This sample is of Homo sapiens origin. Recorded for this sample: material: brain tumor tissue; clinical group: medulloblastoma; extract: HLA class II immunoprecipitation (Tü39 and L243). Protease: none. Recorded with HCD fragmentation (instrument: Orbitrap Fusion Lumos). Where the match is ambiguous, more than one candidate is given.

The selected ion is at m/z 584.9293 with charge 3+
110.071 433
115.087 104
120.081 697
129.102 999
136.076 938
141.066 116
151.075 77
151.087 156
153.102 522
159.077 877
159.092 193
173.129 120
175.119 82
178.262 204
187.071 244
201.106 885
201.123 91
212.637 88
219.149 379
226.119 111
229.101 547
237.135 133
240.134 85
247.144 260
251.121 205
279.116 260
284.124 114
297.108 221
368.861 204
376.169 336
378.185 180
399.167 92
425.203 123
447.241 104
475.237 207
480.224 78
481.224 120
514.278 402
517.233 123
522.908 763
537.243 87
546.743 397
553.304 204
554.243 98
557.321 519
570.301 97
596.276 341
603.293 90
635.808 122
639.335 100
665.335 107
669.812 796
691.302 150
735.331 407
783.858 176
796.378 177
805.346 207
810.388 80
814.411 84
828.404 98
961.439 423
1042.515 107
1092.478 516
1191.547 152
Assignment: DAPMFVMGVNHEKYD [99%]
Modified residues: none | Formula: C77H113N19O24S2 | Mass error: +0.8 ppm | Explained intensity: 66% | Cleavages seen: 11 of 14 | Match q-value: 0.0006 | Protein match: Glyceraldehyde-3-phosphate dehydrogenase (GAPDH, P04406) | Order not fixed by the main ion series: D1-A2, G8-V9, Y14-D15
Assignments:
- 110.071: imm. H
- 120.081: imm. F
- 136.076: imm. Y
- 159.077: a2
- 187.071: b2
- 201.106: int PM-CO
- 219.149: int FV-CO
- 229.101: int PM
- 247.144: int FV
- 251.121: int MF-CO
- 279.116: int MF
- 284.124: b3
- 297.108: y2
- 376.169: int PMF
- 378.185: int MFV
- 425.203: y3
- 475.237: int PMFV
- 480.224: int VNHE
- 481.224: y8^2
- 522.908: y13^3
- 546.743: y9^2
- 554.243: y4
- 596.276: y10^2
- 669.812: y11^2
- 691.302: y5
- 735.331: y12^2
- 783.858: y13^2
- 805.346: y6
- 961.439: y8
- 1092.478: y9
- 1191.547: y10